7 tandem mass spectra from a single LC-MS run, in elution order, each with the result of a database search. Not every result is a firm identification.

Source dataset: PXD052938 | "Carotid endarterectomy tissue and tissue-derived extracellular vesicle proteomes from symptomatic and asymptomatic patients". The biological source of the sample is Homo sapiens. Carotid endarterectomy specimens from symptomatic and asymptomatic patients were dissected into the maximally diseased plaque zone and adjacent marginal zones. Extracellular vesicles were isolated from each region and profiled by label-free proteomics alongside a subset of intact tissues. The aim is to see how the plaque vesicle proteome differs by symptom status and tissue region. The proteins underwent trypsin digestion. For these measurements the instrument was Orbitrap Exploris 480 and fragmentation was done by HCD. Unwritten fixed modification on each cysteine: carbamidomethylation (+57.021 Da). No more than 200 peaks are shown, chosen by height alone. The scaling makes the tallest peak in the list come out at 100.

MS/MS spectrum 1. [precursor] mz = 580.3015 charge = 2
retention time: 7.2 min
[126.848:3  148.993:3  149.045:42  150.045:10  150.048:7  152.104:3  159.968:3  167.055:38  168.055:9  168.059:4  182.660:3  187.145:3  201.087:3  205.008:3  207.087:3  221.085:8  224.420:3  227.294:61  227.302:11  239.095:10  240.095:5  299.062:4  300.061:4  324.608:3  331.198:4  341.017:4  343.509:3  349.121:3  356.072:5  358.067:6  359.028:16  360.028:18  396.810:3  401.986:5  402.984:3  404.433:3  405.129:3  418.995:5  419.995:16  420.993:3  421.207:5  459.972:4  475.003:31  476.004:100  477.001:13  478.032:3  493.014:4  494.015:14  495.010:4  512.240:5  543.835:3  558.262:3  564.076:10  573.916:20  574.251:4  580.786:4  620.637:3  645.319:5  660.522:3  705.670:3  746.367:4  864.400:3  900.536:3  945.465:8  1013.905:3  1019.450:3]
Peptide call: LTAQTGEQPSK
Confidence in the match: 0.45
Not ruled out: none
Measured neutral mass: 1158.588 Da
Fragment annotation:
945.465 y9
645.319 y6
331.198 y3
746.367 y7
187.145 a2

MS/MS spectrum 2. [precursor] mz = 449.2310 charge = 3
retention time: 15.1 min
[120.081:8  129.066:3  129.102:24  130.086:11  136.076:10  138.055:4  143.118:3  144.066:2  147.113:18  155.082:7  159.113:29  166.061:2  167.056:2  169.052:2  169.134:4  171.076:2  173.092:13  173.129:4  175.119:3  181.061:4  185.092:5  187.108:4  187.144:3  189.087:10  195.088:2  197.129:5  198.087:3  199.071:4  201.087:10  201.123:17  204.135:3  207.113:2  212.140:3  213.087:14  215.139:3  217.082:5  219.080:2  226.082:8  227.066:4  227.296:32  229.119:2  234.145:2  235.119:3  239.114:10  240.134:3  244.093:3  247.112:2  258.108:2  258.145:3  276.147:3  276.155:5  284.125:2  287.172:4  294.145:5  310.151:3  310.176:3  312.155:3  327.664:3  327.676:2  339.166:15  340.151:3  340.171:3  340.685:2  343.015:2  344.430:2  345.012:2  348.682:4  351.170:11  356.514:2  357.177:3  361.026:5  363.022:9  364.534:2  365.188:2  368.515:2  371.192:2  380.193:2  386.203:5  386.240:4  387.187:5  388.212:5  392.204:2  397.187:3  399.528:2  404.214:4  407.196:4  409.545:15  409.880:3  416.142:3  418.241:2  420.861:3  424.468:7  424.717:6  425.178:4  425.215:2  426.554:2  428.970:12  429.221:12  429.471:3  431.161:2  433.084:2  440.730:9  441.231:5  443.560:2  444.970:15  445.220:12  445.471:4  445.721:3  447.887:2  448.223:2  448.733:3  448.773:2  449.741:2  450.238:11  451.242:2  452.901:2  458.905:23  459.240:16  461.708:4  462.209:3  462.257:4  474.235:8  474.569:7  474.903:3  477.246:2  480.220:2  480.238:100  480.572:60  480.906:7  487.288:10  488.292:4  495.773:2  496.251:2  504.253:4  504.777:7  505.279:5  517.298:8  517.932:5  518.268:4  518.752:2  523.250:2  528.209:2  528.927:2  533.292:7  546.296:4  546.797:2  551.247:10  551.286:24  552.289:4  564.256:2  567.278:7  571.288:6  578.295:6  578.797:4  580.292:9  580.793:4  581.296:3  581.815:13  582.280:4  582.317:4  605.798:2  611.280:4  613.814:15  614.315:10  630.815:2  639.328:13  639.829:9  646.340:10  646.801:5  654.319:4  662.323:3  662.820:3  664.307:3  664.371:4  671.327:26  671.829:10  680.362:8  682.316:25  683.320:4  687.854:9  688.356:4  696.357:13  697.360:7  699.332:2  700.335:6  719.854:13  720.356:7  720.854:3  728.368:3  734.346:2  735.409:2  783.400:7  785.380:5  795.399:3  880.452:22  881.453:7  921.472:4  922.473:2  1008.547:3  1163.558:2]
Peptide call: SVTHAN(deam)ALTVM(ox)GK
Confidence in the match: 0.98
Not ruled out: none
Mods: deamidation on N6 and oxidation on M11
Calculated monoisotopic mass: 1344.6708 Da
Explained intensity: 18%
Protein's organism: Homo sapiens
Measured neutral mass: 1344.671 Da
Fragment annotation:
159.113 a2
682.316 b7
129.102 y1-H2O
551.286 y5
147.113 y1
351.170 y3
130.086 y1-NH3
487.288 y5-CH4SO
580.292 y11²⁺
571.288 y11-H2O²⁺
664.371 y6
287.172 y3-CH4SO
552.289 y5 isotope
187.108 b2
921.472 y9
683.320 b7 isotope
611.280 b6
488.292 y5-CH4SO isotope
580.793 y11²⁺ isotope
386.240 y4-CH4SO
654.319 a7
664.307 b7-H2O
276.147 y5²⁺
204.135 y2
795.399 b8
581.296 y11²⁺ 2nd isotope
496.251 b5
443.560 p-NH3³⁺
735.409 y7
922.473 y9 isotope

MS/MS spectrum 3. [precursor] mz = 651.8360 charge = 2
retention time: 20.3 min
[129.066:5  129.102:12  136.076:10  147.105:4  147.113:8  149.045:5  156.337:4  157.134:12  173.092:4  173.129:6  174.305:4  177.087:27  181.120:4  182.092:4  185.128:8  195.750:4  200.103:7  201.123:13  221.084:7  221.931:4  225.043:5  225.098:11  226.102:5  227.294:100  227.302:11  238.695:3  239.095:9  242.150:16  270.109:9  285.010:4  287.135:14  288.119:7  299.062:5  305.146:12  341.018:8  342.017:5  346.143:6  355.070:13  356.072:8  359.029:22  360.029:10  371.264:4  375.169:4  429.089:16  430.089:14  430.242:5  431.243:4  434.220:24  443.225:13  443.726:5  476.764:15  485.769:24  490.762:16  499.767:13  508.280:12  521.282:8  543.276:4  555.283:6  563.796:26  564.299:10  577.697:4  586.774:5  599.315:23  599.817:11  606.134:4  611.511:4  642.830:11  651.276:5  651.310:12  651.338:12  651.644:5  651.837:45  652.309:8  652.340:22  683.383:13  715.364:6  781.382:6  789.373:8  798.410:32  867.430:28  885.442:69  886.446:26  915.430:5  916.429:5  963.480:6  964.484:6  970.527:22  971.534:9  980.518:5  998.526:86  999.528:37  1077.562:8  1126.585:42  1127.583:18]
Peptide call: VLRENADSLQAS
Confidence in the match: 0.99
Not ruled out: none
Mods: none
Calculated monoisotopic mass: 1301.6575 Da
Explained intensity: 57%
Protein's organism: Homo sapiens
Measured neutral mass: 1301.657 Da
Termini: one end was not made by the enzyme
Fragment annotation:
998.526 b9
885.442 b8
651.837 p²⁺
1126.585 b10
999.528 b9 isotope
798.410 b7
867.430 b8-H2O
177.087 y2
886.446 b8 isotope
563.796 b10²⁺
434.220 b8-H2O²⁺
599.315 b11²⁺
970.527 a9
652.340 p²⁺ isotope
1127.583 b10 isotope
242.150 internal LQ
490.762 b9-H2O²⁺
287.135 y3-H2O
499.767 b9²⁺
683.383 b6
443.225 b8²⁺
201.123 internal SL
305.146 y3
599.817 b11²⁺ isotope
642.830 p-H2O²⁺
564.299 b10²⁺ isotope
971.534 a9 isotope
288.119 y3-NH3
200.103 internal QA
781.382 b7-NH3
555.283 b10-NH3²⁺
173.129 internal SL-CO
443.726 b8²⁺ isotope
980.518 b9-H2O

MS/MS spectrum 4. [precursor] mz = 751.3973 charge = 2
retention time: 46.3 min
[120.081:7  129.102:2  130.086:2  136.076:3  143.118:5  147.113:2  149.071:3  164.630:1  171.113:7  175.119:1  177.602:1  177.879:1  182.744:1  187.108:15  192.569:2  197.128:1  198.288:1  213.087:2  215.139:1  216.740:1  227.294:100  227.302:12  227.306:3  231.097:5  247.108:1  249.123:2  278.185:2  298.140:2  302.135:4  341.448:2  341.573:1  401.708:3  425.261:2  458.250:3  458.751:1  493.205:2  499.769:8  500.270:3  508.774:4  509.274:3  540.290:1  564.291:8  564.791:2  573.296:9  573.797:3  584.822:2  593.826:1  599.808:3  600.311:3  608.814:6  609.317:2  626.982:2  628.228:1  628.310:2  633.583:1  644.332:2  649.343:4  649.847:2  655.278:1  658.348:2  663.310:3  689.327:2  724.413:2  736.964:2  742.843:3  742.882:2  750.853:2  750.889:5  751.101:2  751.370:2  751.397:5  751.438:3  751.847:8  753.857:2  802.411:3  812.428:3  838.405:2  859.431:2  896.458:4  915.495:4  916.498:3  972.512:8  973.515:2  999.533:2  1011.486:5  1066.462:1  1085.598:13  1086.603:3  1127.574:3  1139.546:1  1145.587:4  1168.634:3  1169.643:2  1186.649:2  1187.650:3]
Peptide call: VAPEEHPVLLTEAP
Confidence in the match: 0.99
Not ruled out: none
Mods: none
Calculated monoisotopic mass: 1500.7824 Da
Explained intensity: 25%
Measured neutral mass: 1500.780 Da
Termini: one end was not made by the enzyme
Fragment annotation:
187.108 y2
1085.598 b10
972.512 b9
171.113 b2
608.814 y11-H2O²⁺
143.118 a2
751.397 p²⁺
302.135 internal TEA
649.343 b12-H2O²⁺
1168.634 b11-H2O
663.310 b6
1086.603 b10 isotope
658.348 b12²⁺
298.140 y3-H2O
584.822 b11-H2O²⁺
493.205 internal PEEH
859.431 b8
1169.643 b11-H2O isotope
742.882 p-NH3²⁺
973.515 b9 isotope
1186.649 b11
609.317 y11-H2O²⁺ isotope
649.847 b12-H2O²⁺ isotope
689.327 internal PEEHPV
593.826 b11²⁺

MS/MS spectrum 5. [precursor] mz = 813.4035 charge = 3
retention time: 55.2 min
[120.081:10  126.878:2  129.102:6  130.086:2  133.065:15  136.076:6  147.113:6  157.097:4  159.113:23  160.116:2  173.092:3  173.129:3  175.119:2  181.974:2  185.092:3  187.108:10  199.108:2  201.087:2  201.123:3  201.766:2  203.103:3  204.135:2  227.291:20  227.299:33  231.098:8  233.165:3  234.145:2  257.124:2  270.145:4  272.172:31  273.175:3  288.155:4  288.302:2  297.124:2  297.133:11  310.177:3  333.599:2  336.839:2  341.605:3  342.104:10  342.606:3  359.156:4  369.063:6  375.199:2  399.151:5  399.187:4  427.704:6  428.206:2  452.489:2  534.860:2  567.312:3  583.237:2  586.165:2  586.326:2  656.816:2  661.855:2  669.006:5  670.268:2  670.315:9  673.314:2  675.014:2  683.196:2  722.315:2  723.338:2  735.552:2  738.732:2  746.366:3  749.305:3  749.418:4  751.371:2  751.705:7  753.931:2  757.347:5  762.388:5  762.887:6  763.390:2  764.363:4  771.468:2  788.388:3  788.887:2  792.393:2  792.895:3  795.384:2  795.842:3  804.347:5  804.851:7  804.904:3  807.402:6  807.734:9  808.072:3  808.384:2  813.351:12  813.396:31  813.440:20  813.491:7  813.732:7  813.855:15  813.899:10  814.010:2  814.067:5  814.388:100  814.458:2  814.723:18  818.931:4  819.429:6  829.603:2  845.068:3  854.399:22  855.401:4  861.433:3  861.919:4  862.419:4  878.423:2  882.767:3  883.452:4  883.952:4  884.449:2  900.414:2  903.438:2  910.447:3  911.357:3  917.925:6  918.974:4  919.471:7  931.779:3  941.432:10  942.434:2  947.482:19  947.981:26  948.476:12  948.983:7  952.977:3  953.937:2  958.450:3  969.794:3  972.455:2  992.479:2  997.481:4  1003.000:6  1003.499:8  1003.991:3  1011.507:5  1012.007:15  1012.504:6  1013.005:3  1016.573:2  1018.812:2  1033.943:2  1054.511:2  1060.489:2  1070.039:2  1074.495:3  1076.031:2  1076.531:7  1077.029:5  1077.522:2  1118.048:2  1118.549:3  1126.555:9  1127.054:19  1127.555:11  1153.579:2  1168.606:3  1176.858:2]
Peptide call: SVTEQGAELSNEERN(deam)LLSVAYK
Confidence in the match: 0.55
Not ruled out: SVTEQGAELSN(deam)EERNLLSVAYK 0.40
Too few site-determining ions to place the modification firmly.
Protein's organism: Homo sapiens
Measured neutral mass: 2437.189 Da
Fragment annotation for the leading candidate:
947.981 y17²⁺ isotope
159.113 a2
947.482 y17²⁺
1127.054 y20²⁺ isotope
948.476 y17²⁺ 2nd isotope
1127.555 y20²⁺ 2nd isotope
187.108 b2
1126.555 y20²⁺
807.734 p-H2O³⁺ isotope
1003.499 y18-NH3²⁺ isotope
919.471 y16²⁺ isotope
948.983 y17²⁺ 3rd isotope
819.429 y14²⁺ isotope
136.076 imm(Y)
1003.000 y18-NH3²⁺
762.887 y13²⁺ isotope
807.402 p-H2O³⁺
129.102 y1-H2O
147.113 y1
757.347 b14-NH3²⁺
762.388 y13²⁺
1011.507 y18²⁺
883.952 y15²⁺ isotope
399.187 b4-H2O
359.156 internal TEQ
883.452 y15²⁺
818.931 y14²⁺
288.155 b3
270.145 b3-H2O
918.974 y16²⁺
808.072 p-H2O³⁺ 2nd isotope
310.177 y2
567.312 y5
1118.549 y20-NH3²⁺ isotope
763.390 y13²⁺ 2nd isotope
751.371 y20³⁺
1076.031 y19²⁺
130.086 y1-NH3
257.124 internal QGA
884.449 y15²⁺ 2nd isotope
1118.048 y20-NH3²⁺
661.855 y11²⁺
160.116 a2 isotope
673.314 b7

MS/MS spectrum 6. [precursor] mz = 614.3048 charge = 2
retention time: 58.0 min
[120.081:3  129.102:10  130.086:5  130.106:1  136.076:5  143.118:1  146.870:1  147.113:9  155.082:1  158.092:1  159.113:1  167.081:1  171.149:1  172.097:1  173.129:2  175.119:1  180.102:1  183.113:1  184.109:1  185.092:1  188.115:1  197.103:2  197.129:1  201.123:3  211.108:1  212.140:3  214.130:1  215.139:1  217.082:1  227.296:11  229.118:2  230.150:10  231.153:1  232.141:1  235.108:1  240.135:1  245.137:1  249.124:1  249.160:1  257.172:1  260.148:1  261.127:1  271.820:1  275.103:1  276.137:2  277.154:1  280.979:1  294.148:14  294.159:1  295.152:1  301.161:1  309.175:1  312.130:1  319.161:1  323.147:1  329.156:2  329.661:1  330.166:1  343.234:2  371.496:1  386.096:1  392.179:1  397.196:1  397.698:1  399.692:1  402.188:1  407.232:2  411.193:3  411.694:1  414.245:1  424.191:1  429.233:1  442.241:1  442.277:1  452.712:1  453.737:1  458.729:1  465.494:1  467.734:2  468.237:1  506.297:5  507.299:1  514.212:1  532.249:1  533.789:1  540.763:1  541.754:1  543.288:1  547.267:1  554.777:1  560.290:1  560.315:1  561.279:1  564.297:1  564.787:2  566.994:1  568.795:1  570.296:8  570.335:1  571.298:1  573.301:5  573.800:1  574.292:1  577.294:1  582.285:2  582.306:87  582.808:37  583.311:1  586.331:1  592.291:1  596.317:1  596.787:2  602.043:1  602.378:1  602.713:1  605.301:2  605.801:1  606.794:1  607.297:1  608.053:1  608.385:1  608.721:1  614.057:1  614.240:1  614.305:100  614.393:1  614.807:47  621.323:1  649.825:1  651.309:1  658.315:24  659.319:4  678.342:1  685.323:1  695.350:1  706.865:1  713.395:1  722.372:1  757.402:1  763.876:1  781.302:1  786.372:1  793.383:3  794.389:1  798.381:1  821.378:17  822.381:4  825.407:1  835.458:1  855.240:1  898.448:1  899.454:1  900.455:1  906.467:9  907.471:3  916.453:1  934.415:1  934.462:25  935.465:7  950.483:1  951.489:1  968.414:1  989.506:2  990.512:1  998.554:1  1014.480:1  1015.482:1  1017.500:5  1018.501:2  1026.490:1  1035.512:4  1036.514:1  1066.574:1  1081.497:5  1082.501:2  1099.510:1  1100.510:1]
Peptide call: GRDLTDYLM(ox)K
Confidence in the match: 0.99
Not ruled out: none
Mods: oxidation on M9
Calculated monoisotopic mass: 1226.5965 Da
Explained intensity: 85%
Measured neutral mass: 1226.595 Da
Termini: one end was not made by the enzyme
Fragment annotation:
614.305 p²⁺
582.306 p-CH4SO²⁺
614.807 p²⁺ isotope
582.808 p-CH4SO²⁺ isotope
934.462 b8
658.315 b6
821.378 b7
294.148 y2
129.102 y1-H2O
230.150 y2-CH4SO
906.467 a8
147.113 y1
570.296 y4
935.465 b8 isotope
136.076 imm(Y)
1081.497 b9
130.086 y1-NH3
1017.500 b9-CH4SO
506.297 y4-CH4SO
659.319 b6 isotope
822.381 b7 isotope
201.123 internal DL-CO
793.383 a7
907.471 a8 isotope
411.193 b7²⁺
276.137 y2-H2O
605.301 p-H2O²⁺
1082.501 b9 isotope
343.234 y3-CH4SO
407.232 y3
229.118 internal DL
1018.501 b9-CH4SO isotope
467.734 b8²⁺
329.156 b3
197.103 b2-NH3
330.166 internal DLT
899.454 y7
685.323 y5
411.694 b7²⁺ isotope
950.483 y8-CH4SO
312.130 b3-NH3
214.130 b2
605.801 p-H2O²⁺ isotope
571.298 y4 isotope
1014.480 y8
543.288 b5
507.299 y4-CH4SO isotope
295.152 y2 isotope
442.241 b4
130.106 y1-H2O isotope
794.389 a7 isotope
786.372 y6
722.372 y6-CH4SO
277.154 internal YL
231.153 y2-CH4SO isotope
835.458 y7-CH4SO
215.139 internal LT
621.323 y5-CH4SO
402.188 b7-H2O²⁺
532.249 b9-H2O²⁺
583.311 p-CH4SO²⁺ 2nd isotope
951.489 y8-CH4SO isotope
261.127 internal LM(ox)
414.245 a4
468.237 b8²⁺ isotope
197.129 internal LT-H2O
249.160 internal YL-CO
458.729 b8-H2O²⁺
1015.482 y8 isotope
424.191 internal YLM(ox)
217.082 internal TD
392.179 internal DYL
900.455 y7 isotope
916.453 b8-H2O
301.161 a3

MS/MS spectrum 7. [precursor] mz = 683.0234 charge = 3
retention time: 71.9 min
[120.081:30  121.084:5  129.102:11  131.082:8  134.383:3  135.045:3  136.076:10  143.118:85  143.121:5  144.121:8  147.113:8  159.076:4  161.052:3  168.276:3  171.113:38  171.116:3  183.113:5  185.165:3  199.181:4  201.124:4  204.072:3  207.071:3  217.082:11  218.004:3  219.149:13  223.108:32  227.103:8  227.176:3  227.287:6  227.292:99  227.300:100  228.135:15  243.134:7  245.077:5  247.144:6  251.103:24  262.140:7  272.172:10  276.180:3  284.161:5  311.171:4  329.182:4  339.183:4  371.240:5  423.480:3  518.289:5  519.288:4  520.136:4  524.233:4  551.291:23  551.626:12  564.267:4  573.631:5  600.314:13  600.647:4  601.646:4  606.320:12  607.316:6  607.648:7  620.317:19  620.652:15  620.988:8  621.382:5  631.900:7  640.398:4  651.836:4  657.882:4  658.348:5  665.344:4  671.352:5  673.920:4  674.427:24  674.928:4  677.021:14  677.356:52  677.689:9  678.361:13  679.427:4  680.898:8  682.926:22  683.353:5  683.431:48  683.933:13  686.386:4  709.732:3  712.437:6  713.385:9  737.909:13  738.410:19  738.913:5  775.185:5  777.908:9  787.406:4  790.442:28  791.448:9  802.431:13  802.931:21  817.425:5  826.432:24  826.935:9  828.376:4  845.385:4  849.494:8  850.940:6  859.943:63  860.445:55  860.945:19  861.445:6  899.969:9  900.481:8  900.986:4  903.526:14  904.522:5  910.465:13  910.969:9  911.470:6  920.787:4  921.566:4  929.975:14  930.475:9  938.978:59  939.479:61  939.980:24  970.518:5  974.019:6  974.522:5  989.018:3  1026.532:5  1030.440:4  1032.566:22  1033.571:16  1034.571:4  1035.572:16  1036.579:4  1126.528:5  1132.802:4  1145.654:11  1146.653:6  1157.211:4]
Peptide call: GLGTDEDTLIEILASRTN(deam)K
Confidence in the match: 0.90
Not ruled out: none
Mods: deamidation on N18
Calculated monoisotopic mass: 2046.0481 Da
Explained intensity: 47%
Protein's organism: Homo sapiens
Measured neutral mass: 2046.048 Da
Fragment annotation:
143.118 a2
859.943 y15²⁺
939.479 y17²⁺ isotope
938.978 y17²⁺
860.445 y15²⁺ isotope
677.356 y6
171.113 b2
790.442 y7
939.980 y17²⁺ 2nd isotope
1032.566 y9
802.931 y14²⁺ isotope
738.410 y13²⁺ isotope
860.945 y15²⁺ 2nd isotope
1033.571 y9 isotope
228.135 b3
929.975 y17-H2O²⁺
903.526 y8
677.021 p-H2O³⁺
678.361 y6 isotope
802.431 y14²⁺
737.909 y13²⁺
910.465 y16²⁺
606.320 y5
129.102 y1-H2O
1145.654 y10
791.448 y7 isotope
930.475 y17-H2O²⁺ isotope
910.969 y16²⁺ isotope
147.113 y1
144.121 a2 isotope
262.140 y2
607.648 y16³⁺ isotope
861.445 y15²⁺ 3rd isotope
911.470 y16²⁺ 2nd isotope
607.316 y16³⁺
1146.653 y10 isotope
850.940 y15-H2O²⁺
738.913 y13²⁺ 2nd isotope
904.522 y8 isotope
1126.528 b11-H2O
339.183 y6²⁺
329.182 b4
311.171 b4-H2O
1034.571 y9 2nd isotope